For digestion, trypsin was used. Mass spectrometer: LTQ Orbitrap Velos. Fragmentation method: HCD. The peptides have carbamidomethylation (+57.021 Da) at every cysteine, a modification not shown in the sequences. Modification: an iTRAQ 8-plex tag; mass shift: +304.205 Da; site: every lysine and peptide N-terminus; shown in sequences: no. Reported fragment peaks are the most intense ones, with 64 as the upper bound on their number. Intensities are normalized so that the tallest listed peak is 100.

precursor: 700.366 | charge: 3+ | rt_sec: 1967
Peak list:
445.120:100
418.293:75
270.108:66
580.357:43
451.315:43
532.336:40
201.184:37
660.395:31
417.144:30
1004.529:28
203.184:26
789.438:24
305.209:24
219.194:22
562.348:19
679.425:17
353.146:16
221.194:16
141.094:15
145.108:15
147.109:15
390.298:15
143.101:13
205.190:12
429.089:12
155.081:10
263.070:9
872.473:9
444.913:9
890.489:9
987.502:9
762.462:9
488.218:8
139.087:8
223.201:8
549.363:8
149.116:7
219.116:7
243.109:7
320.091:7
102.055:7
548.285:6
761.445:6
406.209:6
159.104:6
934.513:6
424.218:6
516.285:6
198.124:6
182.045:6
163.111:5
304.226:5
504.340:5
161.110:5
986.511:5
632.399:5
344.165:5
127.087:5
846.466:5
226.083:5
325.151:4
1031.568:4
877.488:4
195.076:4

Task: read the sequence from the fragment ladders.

The neutral mass is 2098.076 Da for the 3+ precursor at m/z 700.366.

Here is the y series, read from the C-terminus and starting from water plus a proton (19.018):
y1 451.315: +432.297 = K(+304.21)
y2 580.357: +129.042 = E
y3 679.425: +99.068 = V
Remaining mass between the last y ion and MH+: 1419.66 = an unresolved gap

b series from the N-terminal end, starting value H+ (1.007):
b1 418.293: +417.286 = L/I with the terminal +304.21
b2 532.336: +114.043 = N
b3 660.395: +128.059 = Q
b4 789.438: +129.043 = E
b5 890.489: +101.051 = T
b6 1004.529: +114.040 = N

Given the precursor mass, the b ion at 1004.529 and the y ion at 679.425 break bonds that are 416.14 apart: an unresolved gap

So far the sequence reads LNQETN[416.14]VEK, with masses in place of the unread parts. Leu and Ile weigh the same, so both are written L.

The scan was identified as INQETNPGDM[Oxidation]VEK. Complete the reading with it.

PGDM[Oxidation] accounts for the 416.14 gap (calc. 416.137).
Calculated mass 2098.083 Da; observed 2098.076 Da.

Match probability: 0.99
Annotated peaks: 102.055 immonium E, 270.108 internal PGD, 305.209 tag ion, 320.091 internal GDM[Oxidation], 390.298 a1, 417.144 internal PGDM[Oxidation], 418.293 b1, 451.315 y1, 504.340 a2, 516.285 y7-CH4SO++, 532.336 b2, 548.285 y7++, 562.348 y2-H2O, 580.357 y2, 632.399 a3, 660.395 b3, 679.425 y3, 761.445 a4, 762.462 y4-CH4SO, 789.438 b4, 872.473 b5-H2O, 877.488 y5-CH4SO, 890.489 b5, 934.513 y6-CH4SO, 986.511 b6-H2O, 987.502 b6-NH3, 1004.529 b6, 1031.568 y7-CH4SO